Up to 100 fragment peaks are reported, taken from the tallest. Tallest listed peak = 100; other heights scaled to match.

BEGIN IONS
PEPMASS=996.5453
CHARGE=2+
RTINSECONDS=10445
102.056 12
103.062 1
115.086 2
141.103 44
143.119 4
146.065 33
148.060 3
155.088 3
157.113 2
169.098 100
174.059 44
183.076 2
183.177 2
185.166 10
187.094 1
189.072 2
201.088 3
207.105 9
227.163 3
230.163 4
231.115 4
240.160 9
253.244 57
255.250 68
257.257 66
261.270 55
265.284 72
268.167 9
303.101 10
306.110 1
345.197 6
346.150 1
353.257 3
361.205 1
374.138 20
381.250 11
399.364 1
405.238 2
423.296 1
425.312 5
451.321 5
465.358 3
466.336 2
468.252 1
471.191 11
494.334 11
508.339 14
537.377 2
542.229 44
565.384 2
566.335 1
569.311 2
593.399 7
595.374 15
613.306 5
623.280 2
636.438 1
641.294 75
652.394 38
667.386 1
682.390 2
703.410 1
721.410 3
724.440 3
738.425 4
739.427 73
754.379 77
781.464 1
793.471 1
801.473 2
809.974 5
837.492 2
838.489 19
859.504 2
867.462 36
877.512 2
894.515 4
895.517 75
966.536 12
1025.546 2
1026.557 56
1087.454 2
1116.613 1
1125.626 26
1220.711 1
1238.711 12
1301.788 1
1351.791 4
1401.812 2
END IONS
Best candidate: [Acetyl]-MEAPAVLLVMGVSGSGK[TMTpro]
Conf.: very high, 99%
Modified residues: acetylation on the N-terminus and a TMTpro tag on K17; Molecular formula: C81[13C]7H151N19[15N]2O26S2; Monoisotopic mass: 1991.0756 Da; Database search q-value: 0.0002; Organism: Cricetulus griseus; Observed mass: 1991.076 Da
Peak identities: 102.056: imm. E; 141.103: int(AP-CO); 146.065: a1; 169.098: int(AP); 174.059: b1; 183.076: int(EA-H2O); 201.088: int(EA); 231.115: int(VM); 268.167: int(PAV); 303.101: b2; 374.138: b3; 381.250: int(PAVL); 425.312: int(VLLV); 451.321: y1; 471.191: b4; 494.334: int(PAVLL); 508.339: y2; 542.229: b5; 593.399: int(PAVLLV); 595.374: y3; 613.306: a6; 623.280: b6-H2O; 641.294: b6; 652.394: y4; 721.410: y5-H2O; 739.427: y5; 754.379: b7; 801.473: y14-NH3++; 809.974: y14++; 838.489: y6; 867.462: b8; 877.512: y7-H2O; 895.517: y7; 966.536: b9; 1026.557: y8; 1125.626: y9; 1220.711: y10-H2O; 1238.711: y10; 1351.791: y11

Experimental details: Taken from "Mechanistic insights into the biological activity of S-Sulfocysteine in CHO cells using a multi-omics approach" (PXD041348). The analysed material came from Cricetulus griseus. Proteolysis: trypsin. The peptides were measured on timsTOF Pro.